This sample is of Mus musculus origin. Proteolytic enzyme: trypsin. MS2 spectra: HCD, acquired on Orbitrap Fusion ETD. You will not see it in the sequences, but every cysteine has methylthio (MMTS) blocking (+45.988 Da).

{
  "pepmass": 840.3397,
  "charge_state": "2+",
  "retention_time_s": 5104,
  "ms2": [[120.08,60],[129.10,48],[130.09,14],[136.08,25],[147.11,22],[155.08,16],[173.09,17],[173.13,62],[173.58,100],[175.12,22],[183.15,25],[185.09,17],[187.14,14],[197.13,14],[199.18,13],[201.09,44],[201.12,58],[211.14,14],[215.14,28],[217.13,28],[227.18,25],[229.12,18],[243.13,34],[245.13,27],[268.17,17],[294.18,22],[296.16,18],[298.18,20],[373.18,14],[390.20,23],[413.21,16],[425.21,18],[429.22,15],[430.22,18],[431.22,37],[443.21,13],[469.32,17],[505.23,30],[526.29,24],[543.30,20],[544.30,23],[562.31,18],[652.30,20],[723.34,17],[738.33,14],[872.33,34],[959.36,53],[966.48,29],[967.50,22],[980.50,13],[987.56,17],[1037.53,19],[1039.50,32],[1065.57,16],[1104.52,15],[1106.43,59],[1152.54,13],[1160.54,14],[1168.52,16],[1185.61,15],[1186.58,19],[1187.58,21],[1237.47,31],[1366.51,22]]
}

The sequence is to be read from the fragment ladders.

Precursor m/z 840.3397, charge 2+, neutral mass 1678.665 Da.

The y series is read from the C-terminus and starts from water plus a proton (19.018):
y1 147.11: +128.09 = K
y3 390.20: +243.09 = maybe D + Q, or E + N, or G + W; order not shown
y4 505.23: +115.03 = D
y5 652.30: +147.07 = F
y6 723.34: +71.04 = A
y7 872.33: +148.99 = C(+45.99)
y8 959.36: +87.03 = S
y9 1106.43: +147.07 = F
y10 1237.47: +131.04 = M
y11 1366.51: +129.04 = E
Subtracting the last y ion from MH+: 313.16 = residues left unassigned

b ions in order from the N-terminus, measured from a proton (1.007):
b2 201.09: +200.08 = maybe A + E; order not shown
b4 443.21: +242.12 = maybe E + L/I, or K + N, or N + Q; order not shown

Between the cleavages of b 201.09 and y 1366.51, by the precursor mass: 113.08 = L/I

Result: [gap 200.08]LEMFSCAFD[gap 243.09]K, incomplete where a mass is shown. Any L could be I.

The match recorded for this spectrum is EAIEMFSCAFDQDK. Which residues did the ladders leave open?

200.08 Da is EA, whose residues add up to 200.080.
243.09 Da is QD, whose residues add up to 243.086.
Peptide mass: 1678.668 Da (calculated).

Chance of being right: 99%
Fragment annotation: Imm-F at 120.08; y1-H2O at 129.10; y1-NH3 at 130.09; y1 at 147.11; a2 at 173.09; b2 at 201.09; b3-H2O at 296.16; y3-NH3 at 373.18; y3 at 390.20; b4-H2O at 425.21; b4 at 443.21; y4 at 505.23; y5 at 652.30; y6 at 723.34; y7 at 872.33; y8 at 959.36; y9 at 1106.43; y10 at 1237.47; y11 at 1366.51